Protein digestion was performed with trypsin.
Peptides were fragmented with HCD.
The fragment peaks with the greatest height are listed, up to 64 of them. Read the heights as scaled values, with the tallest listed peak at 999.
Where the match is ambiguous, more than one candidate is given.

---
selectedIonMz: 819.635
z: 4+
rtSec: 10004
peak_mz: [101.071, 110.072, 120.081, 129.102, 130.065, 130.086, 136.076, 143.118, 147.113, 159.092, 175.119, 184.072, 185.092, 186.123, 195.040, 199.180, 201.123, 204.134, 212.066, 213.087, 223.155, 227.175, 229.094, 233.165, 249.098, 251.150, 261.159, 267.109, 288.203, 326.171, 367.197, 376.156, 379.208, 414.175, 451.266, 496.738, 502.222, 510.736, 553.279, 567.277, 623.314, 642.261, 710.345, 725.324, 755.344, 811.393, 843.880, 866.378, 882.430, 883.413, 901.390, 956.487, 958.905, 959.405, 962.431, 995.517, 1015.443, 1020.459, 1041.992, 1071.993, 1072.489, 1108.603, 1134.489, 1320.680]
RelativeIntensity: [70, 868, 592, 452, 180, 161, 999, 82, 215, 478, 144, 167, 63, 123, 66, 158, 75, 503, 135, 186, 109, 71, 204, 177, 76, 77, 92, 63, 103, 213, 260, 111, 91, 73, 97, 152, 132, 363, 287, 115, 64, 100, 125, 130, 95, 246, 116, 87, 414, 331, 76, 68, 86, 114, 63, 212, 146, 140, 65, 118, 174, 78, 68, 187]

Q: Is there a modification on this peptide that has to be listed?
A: No reportable modification.

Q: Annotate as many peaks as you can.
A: {"147.113": "y1 +K", "204.134": "y2 +G", "367.197": "y3 +Y", "553.279": "y4 +W", "725.324": "y6 +GD", "843.880": "y14++", "901.390": "y15++ +D", "958.905": "y16++ +D", "1015.443": "y17++ +I", "1071.993": "y18++ +I", "229.094": "b2 +NN", "376.156": "b3 +F", "642.261": "b5 +EH", "755.344": "b6 +I", "883.413": "b7 +Q", "1020.459": "b8 +H", "510.736": "b8++", "567.277": "b9++ +I", "129.102": "y1-H2O", "130.086": "y1-NH3", "186.123": "y2-H2O", "212.066": "b2-NH3", "866.378": "b7-NH3", "502.222": "b8-NH3++", "199.180": "int(II-CO)", "223.155": "int(HI-CO)", "227.175": "int(II)", "249.098": "int(EH-H2O)", "251.150": "int(HI)", "267.109": "int(EH)", "379.208": "int(HIQ)", "414.175": "int(FEH)", "101.071": "immonium Q", "110.072": "immonium H", "120.081": "immonium F", "136.076": "immonium Y", "159.092": "immonium W", "959.405": "y16++ 13C", "1072.489": "y18++ 13C"}

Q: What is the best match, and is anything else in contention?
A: NNFEHIQHIIIDDAQNFRTEDGDWYGK [very high]

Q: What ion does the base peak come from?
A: m/z 136.076 = immonium Y; the immonium ion of tyrosine.

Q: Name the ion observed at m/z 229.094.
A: Identity of m/z 229.094: b2 - the first 2 residues (NN), charge 1+.